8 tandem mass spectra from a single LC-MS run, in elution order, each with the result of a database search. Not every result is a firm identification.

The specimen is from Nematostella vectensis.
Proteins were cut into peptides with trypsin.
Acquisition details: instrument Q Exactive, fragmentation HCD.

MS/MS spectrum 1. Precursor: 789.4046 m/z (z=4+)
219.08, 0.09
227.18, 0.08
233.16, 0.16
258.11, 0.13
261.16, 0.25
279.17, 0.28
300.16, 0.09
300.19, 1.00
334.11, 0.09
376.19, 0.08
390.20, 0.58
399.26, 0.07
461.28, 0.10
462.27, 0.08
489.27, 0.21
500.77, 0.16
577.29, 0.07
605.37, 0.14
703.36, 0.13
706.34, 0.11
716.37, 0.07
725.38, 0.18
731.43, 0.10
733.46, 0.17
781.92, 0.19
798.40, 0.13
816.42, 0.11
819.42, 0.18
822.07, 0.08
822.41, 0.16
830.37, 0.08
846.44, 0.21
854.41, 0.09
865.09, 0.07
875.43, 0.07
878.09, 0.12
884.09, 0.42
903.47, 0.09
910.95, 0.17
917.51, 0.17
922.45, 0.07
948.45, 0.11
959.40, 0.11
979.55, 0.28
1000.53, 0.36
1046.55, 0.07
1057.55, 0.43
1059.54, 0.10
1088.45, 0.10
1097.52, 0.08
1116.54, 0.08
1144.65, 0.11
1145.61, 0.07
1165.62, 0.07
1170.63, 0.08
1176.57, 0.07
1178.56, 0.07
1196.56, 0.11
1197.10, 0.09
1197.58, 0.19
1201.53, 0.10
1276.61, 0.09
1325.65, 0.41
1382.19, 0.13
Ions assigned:
* 258.11 = int. AEG
* 261.16 = y2-H2O
* 279.17 = y2
* 300.16 = int. EGL
* 300.19 = int. SVL
* 605.37 = b5
* 716.37 = b13-H2O++
* 725.38 = b13++
* 733.46 = b6
* 781.92 = b14++
* 798.40 = b21+++
* 822.07 = b22+++
* 822.41 = b22+++ isotope
* 846.44 = b15++
* 865.09 = b23+++
* 884.09 = b24+++
* 910.95 = b16++
* 1197.10 = b21++
* 1325.65 = b24++
* 1382.19 = b25++
Best hit: KYSILKPDC(cam)GTSVLEEKPDTMAEGLLLF - strong
PTMs: carbamidomethylation on C9 | Molecular formula: C141H228N32O45S2 | Backbone bonds with an ion: 12 of 27

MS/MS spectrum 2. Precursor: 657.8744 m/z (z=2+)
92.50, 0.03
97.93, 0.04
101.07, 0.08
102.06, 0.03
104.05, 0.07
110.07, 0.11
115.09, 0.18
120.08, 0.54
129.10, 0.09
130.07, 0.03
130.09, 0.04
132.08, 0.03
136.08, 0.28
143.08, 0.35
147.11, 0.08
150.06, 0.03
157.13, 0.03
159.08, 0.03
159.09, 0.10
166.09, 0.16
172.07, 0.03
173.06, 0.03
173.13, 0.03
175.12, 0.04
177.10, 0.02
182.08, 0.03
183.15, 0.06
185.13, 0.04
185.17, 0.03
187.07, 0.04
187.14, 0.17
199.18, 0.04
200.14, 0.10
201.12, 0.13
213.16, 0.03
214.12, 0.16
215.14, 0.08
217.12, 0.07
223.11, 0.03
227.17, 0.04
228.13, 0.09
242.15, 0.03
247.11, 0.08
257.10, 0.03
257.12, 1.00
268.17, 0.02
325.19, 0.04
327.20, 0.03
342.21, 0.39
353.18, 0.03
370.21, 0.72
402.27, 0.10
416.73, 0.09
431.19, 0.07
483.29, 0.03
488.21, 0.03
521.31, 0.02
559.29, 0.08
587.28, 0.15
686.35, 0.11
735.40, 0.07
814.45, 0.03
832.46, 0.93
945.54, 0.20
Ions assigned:
* 102.06 = immonium E
* 115.09 = a1
* 120.08 = immonium F
* 129.10 = y1-H2O
* 130.09 = y1-NH3
* 143.08 = b1
* 147.11 = y1
* 159.08 = int. EG-CO
* 187.07 = int. EG
* 199.18 = int. II-CO
* 200.14 = int. NI-CO
* 227.17 = int. II
* 228.13 = int. NI
* 257.12 = b2
* 268.17 = int. IPG
* 342.21 = a3
* 353.18 = b3-NH3
* 370.21 = b3
* 402.27 = y4
* 416.73 = y8++
* 431.19 = int. PGFE
* 483.29 = b4
* 521.31 = y10-NH3++
* 587.28 = int. PGFEGV
* 735.40 = y7
* 814.45 = y8-H2O
* 832.46 = y8
* 945.54 = y9
Best hit: (carb)-VNIIPGFEGVVK - strong
PTMs: carbamylation on the N-terminus | Molecular formula: C61H99N15O17 | Backbone bonds with an ion: 7 of 11

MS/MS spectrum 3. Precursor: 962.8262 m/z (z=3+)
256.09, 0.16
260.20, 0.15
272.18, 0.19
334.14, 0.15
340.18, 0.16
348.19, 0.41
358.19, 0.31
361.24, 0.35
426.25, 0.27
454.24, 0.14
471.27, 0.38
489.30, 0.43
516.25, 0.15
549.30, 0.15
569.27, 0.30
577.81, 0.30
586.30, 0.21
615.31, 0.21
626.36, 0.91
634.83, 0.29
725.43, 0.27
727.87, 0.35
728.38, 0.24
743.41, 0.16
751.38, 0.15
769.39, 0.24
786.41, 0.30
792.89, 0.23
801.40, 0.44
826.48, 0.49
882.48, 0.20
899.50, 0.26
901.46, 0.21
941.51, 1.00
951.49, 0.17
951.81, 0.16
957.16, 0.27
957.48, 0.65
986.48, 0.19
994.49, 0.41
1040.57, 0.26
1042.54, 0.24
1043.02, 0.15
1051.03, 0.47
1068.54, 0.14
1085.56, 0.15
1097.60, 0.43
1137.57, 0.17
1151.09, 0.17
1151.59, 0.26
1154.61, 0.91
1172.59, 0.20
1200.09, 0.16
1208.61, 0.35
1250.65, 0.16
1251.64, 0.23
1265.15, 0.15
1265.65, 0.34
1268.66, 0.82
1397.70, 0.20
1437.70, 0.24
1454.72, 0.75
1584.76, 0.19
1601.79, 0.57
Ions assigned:
* 260.20 = y2
* 334.14 = int. FGE
* 340.18 = b2-H2O
* 348.19 = int. SIF
* 358.19 = b2
* 361.24 = y3
* 454.24 = b3-NH3
* 471.27 = b3
* 489.30 = y4
* 516.25 = int. WIDT
* 549.30 = y10++
* 569.27 = b4-NH3
* 577.81 = y11++
* 586.30 = b4
* 626.36 = y5
* 634.83 = y12++
* 725.43 = y6
* 727.87 = y14++
* 769.39 = b6-NH3
* 786.41 = b6
* 792.89 = y15-NH3++
* 801.40 = y15++
* 826.48 = y7
* 882.48 = b7-NH3
* 899.50 = b7
* 901.46 = y17++
* 941.51 = y8
* 957.16 = parent-NH3+++
* 957.48 = parent-NH3+++ isotope
* 994.49 = y19++
* 1040.57 = y9
* 1051.03 = y20++
* 1068.54 = b9-NH3
* 1085.56 = b9
* 1097.60 = y10
* 1151.09 = y22++
* 1151.59 = y22++ isotope
* 1154.61 = y11
* 1172.59 = b10
* 1200.09 = y23-NH3++
* 1208.61 = y23++
* 1250.65 = y12-H2O
* 1251.64 = y12-NH3
* 1265.15 = y24++
* 1265.65 = y24++ isotope
* 1268.66 = y12
* 1397.70 = y13
* 1437.70 = y14-NH3
* 1454.72 = y14
* 1584.76 = y15-NH3
* 1601.79 = y15
Best hit: (carb)-KWIDTVLGESIFGENGGVDTVHQTLK - strong
PTMs: carbamylation on the N-terminus | Molecular formula: C128H200N34O42 | Backbone bonds with an ion: 21 of 25

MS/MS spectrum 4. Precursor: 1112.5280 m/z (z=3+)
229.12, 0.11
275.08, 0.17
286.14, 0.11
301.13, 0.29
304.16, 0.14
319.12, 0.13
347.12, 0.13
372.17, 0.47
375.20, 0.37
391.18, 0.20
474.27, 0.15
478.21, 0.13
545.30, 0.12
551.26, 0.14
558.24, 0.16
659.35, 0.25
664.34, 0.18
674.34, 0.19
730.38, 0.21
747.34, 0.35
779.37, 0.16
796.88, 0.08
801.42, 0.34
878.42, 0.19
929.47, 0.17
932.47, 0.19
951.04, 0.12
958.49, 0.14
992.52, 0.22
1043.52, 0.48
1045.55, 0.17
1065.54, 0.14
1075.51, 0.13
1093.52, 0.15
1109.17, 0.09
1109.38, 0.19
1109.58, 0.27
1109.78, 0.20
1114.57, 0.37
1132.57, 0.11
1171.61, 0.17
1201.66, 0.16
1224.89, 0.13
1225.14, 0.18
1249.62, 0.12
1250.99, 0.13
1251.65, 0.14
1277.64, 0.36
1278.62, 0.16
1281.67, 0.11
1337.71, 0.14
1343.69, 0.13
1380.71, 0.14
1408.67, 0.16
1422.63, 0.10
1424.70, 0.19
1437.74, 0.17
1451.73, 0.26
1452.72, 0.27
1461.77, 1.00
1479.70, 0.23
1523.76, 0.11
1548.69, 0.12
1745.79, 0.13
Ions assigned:
* 304.16 = y2
* 375.20 = y3
* 474.27 = y4
* 545.30 = y5
* 659.35 = y6
* 730.38 = y7
* 801.42 = y8
* 929.47 = y9
* 1043.52 = y10
* 1075.51 = b11-H2O
* 1093.52 = b11
* 1114.57 = y11
* 1277.64 = y12
* 1408.67 = y13
* 1422.63 = b14
* 1479.70 = y14
Best hit: TAEGSYANSLVTNNAVYVAMYANQAANAVAER via the M+2 peak - strong
PTMs: none | Molecular formula: C142H221N41O50S | Backbone bonds with an ion: 15 of 31

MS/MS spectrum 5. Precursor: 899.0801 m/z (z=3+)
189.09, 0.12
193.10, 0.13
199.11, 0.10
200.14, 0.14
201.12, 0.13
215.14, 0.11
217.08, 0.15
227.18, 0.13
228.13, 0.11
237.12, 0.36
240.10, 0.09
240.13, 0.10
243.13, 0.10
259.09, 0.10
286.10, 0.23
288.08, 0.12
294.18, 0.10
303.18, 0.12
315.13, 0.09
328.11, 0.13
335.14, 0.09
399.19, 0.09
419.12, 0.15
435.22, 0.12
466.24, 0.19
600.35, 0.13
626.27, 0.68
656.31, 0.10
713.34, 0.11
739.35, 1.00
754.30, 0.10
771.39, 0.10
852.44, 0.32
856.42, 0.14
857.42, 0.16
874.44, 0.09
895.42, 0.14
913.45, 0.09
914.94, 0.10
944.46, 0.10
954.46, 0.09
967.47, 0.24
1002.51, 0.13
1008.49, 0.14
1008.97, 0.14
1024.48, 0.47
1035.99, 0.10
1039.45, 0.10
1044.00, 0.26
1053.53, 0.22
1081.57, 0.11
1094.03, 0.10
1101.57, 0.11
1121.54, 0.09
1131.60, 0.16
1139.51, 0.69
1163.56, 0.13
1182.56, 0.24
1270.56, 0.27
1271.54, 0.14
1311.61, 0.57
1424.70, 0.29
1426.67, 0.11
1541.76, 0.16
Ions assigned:
* 189.09 = a2
* 201.12 = int. SL
* 215.14 = int. LT
* 217.08 = b2
* 227.18 = int. II
* 243.13 = int. IE
* 259.09 = int. EE
* 286.10 = b3-H2O
* 288.08 = int. DGD
* 303.18 = y2
* 399.19 = b4-H2O
* 419.12 = int. MDGD
* 466.24 = y3
* 626.27 = y4
* 656.31 = b12++
* 739.35 = y5
* 852.44 = y6
* 954.46 = b9
* 967.47 = y7
* 1024.48 = y8
* 1053.53 = b10
* 1139.51 = y9
* 1182.56 = b11
* 1270.56 = y10
* 1311.61 = b12
* 1424.70 = b13
Best hit: DTSLTIEHGVEELMDGDIIC(cam)YQR via the M+1 peak - very strong
PTMs: carbamidomethylation on C20 | Molecular formula: C113H180N30O42S2 | Backbone bonds with an ion: 14 of 22

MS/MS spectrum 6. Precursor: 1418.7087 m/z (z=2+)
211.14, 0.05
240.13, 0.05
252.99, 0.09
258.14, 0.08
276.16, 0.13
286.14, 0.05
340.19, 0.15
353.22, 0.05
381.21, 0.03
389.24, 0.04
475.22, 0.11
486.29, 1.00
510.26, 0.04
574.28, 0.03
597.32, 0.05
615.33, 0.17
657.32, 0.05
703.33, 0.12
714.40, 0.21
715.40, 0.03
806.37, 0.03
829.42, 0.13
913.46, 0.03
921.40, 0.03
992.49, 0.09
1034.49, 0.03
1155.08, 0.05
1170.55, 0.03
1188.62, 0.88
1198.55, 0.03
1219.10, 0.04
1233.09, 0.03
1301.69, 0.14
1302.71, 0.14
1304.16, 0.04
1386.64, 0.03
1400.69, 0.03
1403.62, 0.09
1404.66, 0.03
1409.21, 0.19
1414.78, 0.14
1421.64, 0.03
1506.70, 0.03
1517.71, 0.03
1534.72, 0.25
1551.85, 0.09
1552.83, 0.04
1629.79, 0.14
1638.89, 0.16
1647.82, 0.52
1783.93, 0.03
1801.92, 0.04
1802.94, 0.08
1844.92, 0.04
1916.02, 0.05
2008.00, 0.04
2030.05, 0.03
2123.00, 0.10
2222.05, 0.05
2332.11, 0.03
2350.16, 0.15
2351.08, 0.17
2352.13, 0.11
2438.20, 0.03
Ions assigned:
* 211.14 = int. IP
* 258.14 = a3
* 276.16 = y2
* 286.14 = b3
* 340.19 = int. EPL
* 381.21 = b4-H2O
* 389.24 = y3
* 475.22 = int. PVYD
* 486.29 = y4
* 510.26 = b5-H2O
* 597.32 = y5-H2O
* 615.33 = y5
* 657.32 = b6-H2O
* 703.33 = int. PVYDVE
* 714.40 = y6
* 806.37 = b7
* 829.42 = y7
* 913.46 = b16-H2O++
* 921.40 = b8
* 992.49 = y8
* 1034.49 = b9
* 1188.62 = y10
* 1219.10 = y20++
* 1301.69 = y11
* 1304.16 = y22++
* 1403.62 = b12-H2O
* 1409.21 = parent-H2O++
* 1414.78 = y12
* 1421.64 = b12
* 1534.72 = b13
* 1551.85 = y13
* 1629.79 = b14-H2O
* 1638.89 = y14
* 1647.82 = b14
* 1783.93 = y15-H2O
* 1801.92 = y15
* 2030.05 = y17
* 2332.11 = b20-H2O
* 2350.16 = b20
Best hit: EVGIEFMDLYSHLIPVYDVEPLEK via the M+1 peak - very strong
PTMs: none | Molecular formula: C132H199N27O40S | Backbone bonds with an ion: 18 of 23

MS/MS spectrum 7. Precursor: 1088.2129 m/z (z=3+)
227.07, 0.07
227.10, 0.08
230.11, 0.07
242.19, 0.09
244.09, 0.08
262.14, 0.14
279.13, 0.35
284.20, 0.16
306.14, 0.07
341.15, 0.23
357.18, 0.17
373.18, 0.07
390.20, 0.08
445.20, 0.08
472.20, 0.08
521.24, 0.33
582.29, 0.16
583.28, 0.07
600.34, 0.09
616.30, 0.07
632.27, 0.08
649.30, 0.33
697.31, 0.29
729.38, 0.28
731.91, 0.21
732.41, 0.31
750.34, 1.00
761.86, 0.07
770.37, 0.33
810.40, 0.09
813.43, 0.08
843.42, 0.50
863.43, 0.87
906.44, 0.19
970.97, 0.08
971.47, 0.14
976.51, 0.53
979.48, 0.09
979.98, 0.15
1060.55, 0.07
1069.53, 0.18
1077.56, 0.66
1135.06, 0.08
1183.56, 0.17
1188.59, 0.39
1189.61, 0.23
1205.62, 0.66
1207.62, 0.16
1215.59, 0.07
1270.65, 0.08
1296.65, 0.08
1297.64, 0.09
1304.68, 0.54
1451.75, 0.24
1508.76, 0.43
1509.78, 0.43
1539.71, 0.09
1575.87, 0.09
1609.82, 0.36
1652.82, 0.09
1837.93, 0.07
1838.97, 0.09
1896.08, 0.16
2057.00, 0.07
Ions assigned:
* 227.10 = int. PE
* 230.11 = int. QT
* 242.19 = b2
* 244.09 = int. EN
* 262.14 = y2
* 306.14 = int. TGF
* 341.15 = int. ENP
* 357.18 = int. ENL
* 373.18 = y3-NH3
* 390.20 = y3
* 521.24 = y4
* 583.28 = b11-H2O++
* 600.34 = b6
* 632.27 = y5-NH3
* 649.30 = y5
* 729.38 = b7
* 750.34 = y6
* 761.86 = b14-NH3++
* 770.37 = b14++
* 843.42 = b8
* 863.43 = y7
* 970.97 = b18-NH3++
* 971.47 = b18-NH3++ isotope
* 976.51 = y8
* 979.48 = b18++
* 979.98 = b18++ isotope
* 1060.55 = y9-NH3
* 1069.53 = b10
* 1077.56 = y9
* 1135.06 = b21-NH3++
* 1183.56 = b11
* 1188.59 = y10-NH3
* 1205.62 = y10
* 1296.65 = b12
* 1304.68 = y11
* 1451.75 = y12
* 1508.76 = y13
* 1539.71 = b14
* 1609.82 = y14
* 1652.82 = b15
* 1837.93 = y16
* 2057.00 = b19
Best hit: IKSGDVENPENLQDLTGFVQTLLTQMQDK via the M+1 peak - strong
PTMs: none | Molecular formula: C140H229N37O50S | Backbone bonds with an ion: 22 of 28

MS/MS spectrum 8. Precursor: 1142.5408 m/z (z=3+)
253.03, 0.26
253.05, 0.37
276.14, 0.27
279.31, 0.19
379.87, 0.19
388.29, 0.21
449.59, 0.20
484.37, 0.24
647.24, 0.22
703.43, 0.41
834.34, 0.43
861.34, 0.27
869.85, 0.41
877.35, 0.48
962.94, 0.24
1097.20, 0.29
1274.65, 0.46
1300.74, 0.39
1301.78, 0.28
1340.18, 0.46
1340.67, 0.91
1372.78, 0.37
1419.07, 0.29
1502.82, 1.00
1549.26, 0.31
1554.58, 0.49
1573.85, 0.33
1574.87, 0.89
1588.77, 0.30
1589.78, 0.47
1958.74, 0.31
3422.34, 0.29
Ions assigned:
* 388.29 = y3
* 647.24 = b6
* 703.43 = y6
* 877.35 = b8
* 1274.65 = y24++
* 1300.74 = y11
* 1340.18 = y25++
* 1502.82 = y13
* 1554.58 = b15
* 1573.85 = y14
* 1589.78 = y30-H2O++
Best hit: MPTDSDVMSAMDSGELALAMAEQLLNSEVLKK via the M+1 peak - moderate; or MPTDSDVMSAMDSGELALAMAEQLLN(deam)SEVLKK - very weak